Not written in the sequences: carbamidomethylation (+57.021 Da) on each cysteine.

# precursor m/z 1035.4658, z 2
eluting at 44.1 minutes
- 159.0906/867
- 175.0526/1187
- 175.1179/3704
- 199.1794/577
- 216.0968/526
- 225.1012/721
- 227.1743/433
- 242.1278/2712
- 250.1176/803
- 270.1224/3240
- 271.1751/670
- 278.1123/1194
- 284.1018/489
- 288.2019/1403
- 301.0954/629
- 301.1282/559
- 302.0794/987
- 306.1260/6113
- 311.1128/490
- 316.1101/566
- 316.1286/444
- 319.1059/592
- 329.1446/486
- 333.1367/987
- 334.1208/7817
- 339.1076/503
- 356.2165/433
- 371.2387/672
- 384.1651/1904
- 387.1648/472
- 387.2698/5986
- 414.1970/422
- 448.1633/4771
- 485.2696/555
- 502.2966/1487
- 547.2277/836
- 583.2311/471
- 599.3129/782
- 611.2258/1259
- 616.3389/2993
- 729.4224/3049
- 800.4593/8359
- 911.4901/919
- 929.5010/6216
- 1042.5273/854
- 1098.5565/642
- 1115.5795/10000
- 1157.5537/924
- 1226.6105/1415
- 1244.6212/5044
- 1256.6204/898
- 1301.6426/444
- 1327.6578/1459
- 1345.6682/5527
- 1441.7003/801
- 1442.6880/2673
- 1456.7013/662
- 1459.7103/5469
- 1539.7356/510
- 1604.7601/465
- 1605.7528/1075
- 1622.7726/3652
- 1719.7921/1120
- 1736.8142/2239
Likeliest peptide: M(ox)WNYNTEWEALNDVLR
Match confidence: confident, 99%
Not ruled out: n/a
Mass error: -6.9 ppm; Explained intensity: 88%; Cleavages seen: 14 of 15; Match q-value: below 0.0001; Taxon: Flavobacterium johnsoniae; Observed mass: 2068.917 Da; Order not shown by the fragments: M1-W2
Explained peaks: 159.0906 -> immonium W, 175.1179 -> y1, 216.0968 -> int. NT, 250.1176 -> int. NY-CO, 270.1224 -> b2-CH4SO, 271.1751 -> y2-NH3, 278.1123 -> int. NY, 288.2019 -> y2, 301.1282 -> int. WN, 306.1260 -> a2, 316.1101 -> b2-H2O, 316.1286 -> int. EW, 329.1446 -> int. NDV, 334.1208 -> b2, 384.1651 -> b3-CH4SO, 387.1648 -> int. WEA, 387.2698 -> y3, 414.1970 -> int. ALND, 448.1633 -> b3, 485.2696 -> y4-NH3, 502.2966 -> y4, 547.2277 -> b4-CH4SO, 583.2311 -> a4, 599.3129 -> y5-NH3, 611.2258 -> b4, 616.3389 -> y5, 729.4224 -> y6, 800.4593 -> y7, 911.4901 -> y8-H2O, 929.5010 -> y8, 1098.5565 -> y9-NH3, 1115.5795 -> y9, 1226.6105 -> y10-H2O, 1244.6212 -> y10, 1327.6578 -> y11-H2O, 1345.6682 -> y11, 1441.7003 -> y12-H2O, 1442.6880 -> y12-NH3, 1459.7103 -> y12, 1604.7601 -> y13-H2O, 1605.7528 -> y13-NH3, 1622.7726 -> y13, 1719.7921 -> y14-NH3, 1736.8142 -> y14

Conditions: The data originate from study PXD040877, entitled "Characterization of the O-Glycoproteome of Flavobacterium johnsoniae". The sample was obtained from Flavobacterium johnsoniae UW101. Recorded for this sample: strain: UW101; material: soluble fraction; extract: SDS-PAGE gel bands, trypsin digest. Digestion enzyme: trypsin. Instrument used: Orbitrap Fusion Lumos.